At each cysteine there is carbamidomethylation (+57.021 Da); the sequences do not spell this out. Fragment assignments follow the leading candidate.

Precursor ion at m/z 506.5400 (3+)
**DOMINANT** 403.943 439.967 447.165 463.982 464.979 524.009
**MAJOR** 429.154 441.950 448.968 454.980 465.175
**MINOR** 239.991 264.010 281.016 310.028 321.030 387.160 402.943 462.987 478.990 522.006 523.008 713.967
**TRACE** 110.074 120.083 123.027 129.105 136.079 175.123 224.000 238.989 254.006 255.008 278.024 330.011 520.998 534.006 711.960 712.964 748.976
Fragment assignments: 447.165 b3 +MEW; 429.154 b3-H2O; 136.079 imm Y
Shortlist:
  MEWENDKDYCK	0.55
Measured neutral mass: 1516.598 Da

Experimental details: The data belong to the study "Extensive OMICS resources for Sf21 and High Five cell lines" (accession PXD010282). Species in the dataset: Spodoptera frugiperda and Trichoplusia ni. The enzyme used for digestion was trypsin. Processing: isotope clusters collapsed and converted to charge 1; other peaks left as measured.